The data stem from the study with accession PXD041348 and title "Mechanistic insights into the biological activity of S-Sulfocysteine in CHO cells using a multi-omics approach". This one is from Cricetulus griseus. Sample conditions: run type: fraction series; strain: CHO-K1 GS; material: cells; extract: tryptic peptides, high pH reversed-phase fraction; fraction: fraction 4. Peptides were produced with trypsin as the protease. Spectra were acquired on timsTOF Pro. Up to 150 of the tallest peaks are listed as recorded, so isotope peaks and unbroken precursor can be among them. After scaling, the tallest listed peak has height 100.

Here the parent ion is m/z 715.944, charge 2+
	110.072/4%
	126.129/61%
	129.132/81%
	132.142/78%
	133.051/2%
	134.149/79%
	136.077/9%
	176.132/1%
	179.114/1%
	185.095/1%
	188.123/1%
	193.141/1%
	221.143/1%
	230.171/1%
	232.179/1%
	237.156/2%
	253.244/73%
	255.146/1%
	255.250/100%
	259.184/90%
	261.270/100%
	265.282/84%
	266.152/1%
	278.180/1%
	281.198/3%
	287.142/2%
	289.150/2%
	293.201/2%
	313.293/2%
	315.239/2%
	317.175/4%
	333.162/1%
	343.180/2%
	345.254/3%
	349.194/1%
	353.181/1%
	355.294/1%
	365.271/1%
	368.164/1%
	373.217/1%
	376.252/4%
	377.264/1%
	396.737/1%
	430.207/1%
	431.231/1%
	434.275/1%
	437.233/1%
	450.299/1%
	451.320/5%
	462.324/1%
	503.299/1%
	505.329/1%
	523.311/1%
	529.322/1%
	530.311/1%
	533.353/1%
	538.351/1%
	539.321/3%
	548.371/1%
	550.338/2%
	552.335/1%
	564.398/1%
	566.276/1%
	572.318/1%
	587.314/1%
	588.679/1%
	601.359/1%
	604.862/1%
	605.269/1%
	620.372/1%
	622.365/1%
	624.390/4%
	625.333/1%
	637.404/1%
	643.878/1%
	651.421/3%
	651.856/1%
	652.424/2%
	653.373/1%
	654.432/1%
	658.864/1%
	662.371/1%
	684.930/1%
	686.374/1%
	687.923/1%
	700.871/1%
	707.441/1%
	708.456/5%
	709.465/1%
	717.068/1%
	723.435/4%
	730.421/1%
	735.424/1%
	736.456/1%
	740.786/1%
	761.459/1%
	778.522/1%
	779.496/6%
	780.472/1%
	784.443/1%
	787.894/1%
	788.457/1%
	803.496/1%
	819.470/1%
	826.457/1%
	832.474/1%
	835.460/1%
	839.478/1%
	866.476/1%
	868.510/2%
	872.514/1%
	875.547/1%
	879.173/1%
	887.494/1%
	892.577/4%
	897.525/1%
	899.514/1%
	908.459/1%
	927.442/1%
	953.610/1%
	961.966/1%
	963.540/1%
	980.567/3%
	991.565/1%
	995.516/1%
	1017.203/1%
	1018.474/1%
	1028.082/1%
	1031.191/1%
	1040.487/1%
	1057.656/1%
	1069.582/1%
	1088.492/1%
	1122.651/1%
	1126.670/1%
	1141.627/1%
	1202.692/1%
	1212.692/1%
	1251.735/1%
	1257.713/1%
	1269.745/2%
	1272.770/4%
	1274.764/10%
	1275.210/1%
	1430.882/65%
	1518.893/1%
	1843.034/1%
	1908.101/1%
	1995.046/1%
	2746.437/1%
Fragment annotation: reporter 129.132, reporter 134.149, reporter 132.142, precursor 1430.882, reporter 126.129, imm Y 136.077, y5 779.496, y4 708.456, y1 451.320, b4 723.435, b1 376.252, y6 892.577, b2 539.321, b7 980.567, y2 564.398, precursor-NH3++ 707.441, y4 isotope 709.465, y6-NH3 875.547
Proposed peptide: [+304.2071]-AYLAGSIK[+304.2071]
ID confidence: 90%
PTMs: a TMTpro tag on the N-terminus and a TMTpro tag on K8
Elemental formula: C54[13C]14H113N11[15N]4O17
Backbone bonds with an ion: 6 of 7
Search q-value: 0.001